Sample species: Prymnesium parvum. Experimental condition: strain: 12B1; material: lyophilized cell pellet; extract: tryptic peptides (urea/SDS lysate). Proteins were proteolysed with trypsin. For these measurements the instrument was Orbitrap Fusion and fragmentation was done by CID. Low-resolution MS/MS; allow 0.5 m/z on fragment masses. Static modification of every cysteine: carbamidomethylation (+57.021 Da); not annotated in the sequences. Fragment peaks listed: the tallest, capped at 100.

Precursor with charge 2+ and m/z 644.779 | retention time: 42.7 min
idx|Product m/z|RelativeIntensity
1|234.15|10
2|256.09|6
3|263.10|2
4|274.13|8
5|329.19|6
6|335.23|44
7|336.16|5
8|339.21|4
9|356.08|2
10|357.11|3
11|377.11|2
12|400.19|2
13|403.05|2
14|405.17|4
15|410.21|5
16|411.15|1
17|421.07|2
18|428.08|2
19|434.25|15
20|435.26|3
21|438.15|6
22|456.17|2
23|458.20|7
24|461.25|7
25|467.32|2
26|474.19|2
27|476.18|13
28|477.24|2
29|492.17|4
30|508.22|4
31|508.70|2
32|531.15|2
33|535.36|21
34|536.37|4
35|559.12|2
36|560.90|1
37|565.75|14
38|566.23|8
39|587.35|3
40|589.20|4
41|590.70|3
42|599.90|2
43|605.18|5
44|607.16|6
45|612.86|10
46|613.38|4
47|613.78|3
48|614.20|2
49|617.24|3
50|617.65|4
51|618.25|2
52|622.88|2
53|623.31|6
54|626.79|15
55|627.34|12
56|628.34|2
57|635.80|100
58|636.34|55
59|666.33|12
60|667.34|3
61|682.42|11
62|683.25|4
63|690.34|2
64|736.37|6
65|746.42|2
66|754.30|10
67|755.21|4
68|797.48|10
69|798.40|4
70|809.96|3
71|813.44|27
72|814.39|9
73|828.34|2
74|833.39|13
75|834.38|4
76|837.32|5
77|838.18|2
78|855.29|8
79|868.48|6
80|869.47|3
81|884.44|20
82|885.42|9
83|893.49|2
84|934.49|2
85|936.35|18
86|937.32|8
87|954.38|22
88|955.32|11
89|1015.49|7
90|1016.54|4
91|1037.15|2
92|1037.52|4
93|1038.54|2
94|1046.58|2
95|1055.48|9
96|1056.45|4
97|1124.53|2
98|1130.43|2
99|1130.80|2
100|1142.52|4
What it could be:
1) GTDMAM[Oxidation]MTVTSK - moderate, 65%
2) GTDM[Oxidation]AMMTVTSK - very low, 20%
3) GTDMAMM[Oxidation]TVTSK - very low, 10%
Localization is not certain.
Observed mass: 1287.543 Da
Peak assignments, assuming the first: p-H2O 2+ (635.80), y3 (335.23), y7 (813.44), b9 (954.38), y5 (535.36), y8 (884.44), b9-H2O (936.35), y4 (434.25), y10 2+ (565.75), b5 (476.18), y6 (666.33), b9 iso1 (955.32), y2 (234.15), b7 (754.30), y8 iso1 (885.42), b10 (1055.48), y7 iso1 (814.39), b8 (855.29), b3 (274.13), b9-H2O iso1 (937.32), y9 (1015.49), b5-H2O (458.20), b6 (623.31), b3-H2O (256.09), b6-H2O (605.18), b8-H2O (837.32), y9 2+ (508.22), y5 iso1 (536.37), y9 iso1 (1016.54), b4 (405.17), b10-H2O (1037.52), b11 (1142.52), b7 iso1 (755.21), b10 iso1 (1056.45), y6 iso1 (667.34), y4 iso1 (435.26), b5 iso1 (477.24), a4 (377.11), b10-H2O iso1 (1038.54), b8-H2O iso1 (838.18)